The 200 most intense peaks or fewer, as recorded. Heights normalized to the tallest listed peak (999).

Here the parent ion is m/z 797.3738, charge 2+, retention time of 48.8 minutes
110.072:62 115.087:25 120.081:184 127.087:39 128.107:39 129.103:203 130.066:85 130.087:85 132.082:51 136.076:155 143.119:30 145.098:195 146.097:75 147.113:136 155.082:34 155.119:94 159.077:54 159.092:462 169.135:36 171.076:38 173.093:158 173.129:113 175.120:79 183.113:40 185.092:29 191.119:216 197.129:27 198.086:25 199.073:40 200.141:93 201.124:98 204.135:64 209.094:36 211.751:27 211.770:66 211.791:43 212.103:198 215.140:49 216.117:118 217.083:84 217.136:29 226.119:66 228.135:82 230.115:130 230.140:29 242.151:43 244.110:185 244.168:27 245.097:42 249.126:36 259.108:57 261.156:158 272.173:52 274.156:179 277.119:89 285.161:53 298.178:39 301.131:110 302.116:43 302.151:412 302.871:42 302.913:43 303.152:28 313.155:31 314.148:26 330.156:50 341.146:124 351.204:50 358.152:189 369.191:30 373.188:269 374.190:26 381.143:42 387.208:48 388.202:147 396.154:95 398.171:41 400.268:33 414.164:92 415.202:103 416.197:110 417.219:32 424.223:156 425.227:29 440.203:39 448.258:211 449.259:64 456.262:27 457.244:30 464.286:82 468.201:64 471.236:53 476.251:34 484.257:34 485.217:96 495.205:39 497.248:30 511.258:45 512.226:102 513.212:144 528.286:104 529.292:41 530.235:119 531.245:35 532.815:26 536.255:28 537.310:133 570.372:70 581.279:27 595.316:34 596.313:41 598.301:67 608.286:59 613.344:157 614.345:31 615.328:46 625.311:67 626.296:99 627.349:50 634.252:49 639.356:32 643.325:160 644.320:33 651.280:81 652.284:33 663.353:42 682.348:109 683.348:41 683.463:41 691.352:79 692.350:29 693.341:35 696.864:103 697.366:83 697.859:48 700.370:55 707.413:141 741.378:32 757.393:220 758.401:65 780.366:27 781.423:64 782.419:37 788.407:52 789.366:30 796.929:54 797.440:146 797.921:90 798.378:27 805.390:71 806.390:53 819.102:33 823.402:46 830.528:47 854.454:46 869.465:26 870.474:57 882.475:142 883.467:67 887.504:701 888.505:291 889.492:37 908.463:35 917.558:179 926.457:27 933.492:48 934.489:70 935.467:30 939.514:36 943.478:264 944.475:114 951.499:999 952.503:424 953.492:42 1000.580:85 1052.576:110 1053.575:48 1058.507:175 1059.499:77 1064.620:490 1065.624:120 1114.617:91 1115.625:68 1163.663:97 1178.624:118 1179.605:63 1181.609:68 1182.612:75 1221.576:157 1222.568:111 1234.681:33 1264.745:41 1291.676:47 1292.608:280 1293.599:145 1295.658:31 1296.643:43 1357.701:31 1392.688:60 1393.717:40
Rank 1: (+26)-FQAYDWGSPVQNR (85%)
Modified residues: an acetaldehyde adduct on the N-terminus | Theoretical neutral mass: 1592.7372 Da | Precursor error: -2.6 ppm | Matched intensity: 20% | Bond coverage: 9 of 12 | Species: Homo sapiens
Assignments: 175.12 y1, 417.22 y3, 613.34 y5, 700.37 y6, 757.39 y7, 943.48 y8, 1058.51 y9, 1221.58 y10, 1292.61 y11, 302.15 b2, 373.19 b3, 536.26 b4, 651.28 b5, 596.31 y5-NH3, 926.46 y8-NH3, 634.25 b5-NH3, 146.10 a1, 274.16 a2, 120.08 imm F, 136.08 imm Y, 159.09 imm W, 303.15 b2 13C, 374.19 b3 13C, 614.35 y5 13C, 652.28 b5 13C, 758.40 y7 13C, 944.48 y8 13C

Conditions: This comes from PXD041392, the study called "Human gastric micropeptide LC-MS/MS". Source organism: Homo sapiens. Enzymatic digestion was performed using trypsin. Spectra from Orbitrap Fusion Lumos, fragmentation method HCD.